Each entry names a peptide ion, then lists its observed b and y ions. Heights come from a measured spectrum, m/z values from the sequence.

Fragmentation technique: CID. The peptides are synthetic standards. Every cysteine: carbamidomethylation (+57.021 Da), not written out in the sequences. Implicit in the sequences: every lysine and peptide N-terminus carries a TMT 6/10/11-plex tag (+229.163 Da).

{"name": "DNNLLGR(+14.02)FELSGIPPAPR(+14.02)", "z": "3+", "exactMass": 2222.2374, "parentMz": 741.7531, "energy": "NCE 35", "mz": [276.17,286.19,345.20,454.28,459.24,513.80,551.33,573.28,587.33,599.33,651.85,664.41,684.39,686.37,708.40,712.90,721.44,751.91,769.45,780.42,799.45,808.47,825.99,836.96,856.47,883.01,885.49,921.55,934.02,940.03,969.54,1018.06,1026.59,1050.59,1197.66,1559.84,1672.92], "relInt": [4,2,10,7,3,10,64,13,5,1,29,5,4,19,9,12,19,8,4,88,17,19,6,100,10,4,13,25,3,46,22,5,7,8,10,2,8], "assignment": ["y5^2","y2","b1","y4","b2","b7^2","y5","b3","b8^2","y11^2","b9^2","y6","y12^2","b4","b10^2","y13^2","y7","b11^2","y14^2","b12^2","b5","y8","y15^2","b13^2","b6","y16^2","b14^2","y9","b15^2","y17^2","b16^2","b17^2","b7","y10","y11","b12","b13"]}

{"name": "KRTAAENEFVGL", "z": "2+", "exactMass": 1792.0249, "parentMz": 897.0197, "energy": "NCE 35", "mz": [558.35,587.43,615.37,679.89,743.53,753.43,802.96,807.39,831.47,844.58,878.43,915.61,986.65,1115.69,1206.61,1229.74,1358.78,1505.85], "relInt": [17,6,19,91,5,87,100,1,72,4,6,2,4,5,5,2,5,1], "assignment": ["b6^2","b1","b7^2","b8^2","b2","b9^2","b10^2","y7","b11^2","b3","y8","b4","b5","b6","y11","b7","b8","b9"]}

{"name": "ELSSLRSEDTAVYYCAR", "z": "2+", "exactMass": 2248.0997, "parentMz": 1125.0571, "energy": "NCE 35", "mz": [359.21,406.19,472.30,559.33,569.25,623.83,646.36,709.87,732.31,745.84,759.45,831.38,840.94,889.41,902.42,915.55,922.47,945.95,1002.58,1003.47,1038.00,1118.49,1131.62,1246.65,1247.54,1334.57,1418.73,1490.67,1517.80,1680.86,1843.93], "relInt": [3,1,3,2,1,4,4,4,6,1,6,6,7,2,4,4,2,30,12,100,13,1,3,80,24,9,4,2,5,2,1], "assignment": ["b1","y3","b2","b3","y4","b9^2","b4","b11^2","y5","y12^2","b5","y6","b13^2","y15^2","y7","b6","b14^2","y16^2","b7","y8","b16^2","y9","b8","b9","y10","y11","b11","y12","b12","b13","b14"]}

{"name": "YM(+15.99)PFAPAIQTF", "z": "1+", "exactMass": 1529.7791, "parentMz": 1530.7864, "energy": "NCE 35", "mz": [540.27,637.32,676.37,747.40,784.39,855.43,952.48,991.52,1023.52,1136.60,1138.56,1264.66,1365.71], "relInt": [24,2,26,10,30,100,2,25,25,34,9,17,8], "assignment": ["b2","b3","y6","y7","b4","b5","b6","y9","b7","b8","y10","b9","b10"]}

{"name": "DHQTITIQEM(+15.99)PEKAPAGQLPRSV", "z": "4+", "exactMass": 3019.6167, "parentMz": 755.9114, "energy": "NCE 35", "mz": [305.66,345.20,356.18,361.22,412.73,451.61,458.27,462.77,482.26,494.63,498.29,519.79,526.98,571.36,575.99,583.82,610.31,619.00,648.34,661.69,676.03,676.91,699.41,711.36,721.86,732.06,733.07,741.44,774.74,789.96,804.44,817.43,824.45,827.47,834.91,847.13,855.12,863.48,887.48,892.82,924.53,925.49,928.00,968.52,992.03,995.56,1013.54,1038.58,1048.57,1099.10,1155.64,1166.64,1206.16,1225.64,1295.68,1352.82,1442.71], "relInt": [3,13,7,2,1,1,14,20,6,2,5,7,12,6,8,30,10,9,40,17,17,8,58,22,99,12,23,20,4,100,2,7,13,5,4,3,18,37,2,9,40,25,43,6,42,4,4,9,21,23,8,8,4,1,2,8,1], "assignment": ["b3^2","b1","b4^2","y3","b5^2","y11^3","y4","y9^2","b2","y12^3","y10^2","b7^2","y13^3","y5","y14^3","b8^2","b3","y15^3","b9^2","y16^3","b13^3","y11^2","y6","b4","b10^2","b15^3","y18^3","y12^2","b17^3","y13^2","y20^3","b18^3","b5","y8","b12^2","y21^3","b19^3","y14^2","b20^3","y22^3","y9","b6","y15^2","b22^3","y16^2","y10","b13^2","b7","y17^2","y18^2","y19^2","b8","y20^2","b18^2","b9","y11","b10"]}

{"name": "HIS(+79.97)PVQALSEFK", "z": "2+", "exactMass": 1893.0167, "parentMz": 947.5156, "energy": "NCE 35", "mz": [367.23,376.28,462.27,480.31,521.77,523.34,575.84,578.31,624.36,647.31,652.39,686.35,707.86,739.42,744.36,759.88,764.40,843.43,852.50,923.54,971.49,1042.53,1051.60,1150.67,1155.61,1242.64,1247.72,1371.69,1414.72,1518.76,1527.80], "relInt": [13,12,2,12,1,14,1,2,1,3,6,3,2,13,2,56,3,11,73,18,4,4,9,2,5,1,100,3,7,4,4], "assignment": ["b1","y1","y6^2","b2","b7^2","y2","y8^2","b8^2","y9^2","b3","y3","b10^2","y10^2","y4","b4","b11^2","y11^2","b5","y5","y6","b6","b7","y7","y8","b8","b9","y9","b10","y10","b11","y11"]}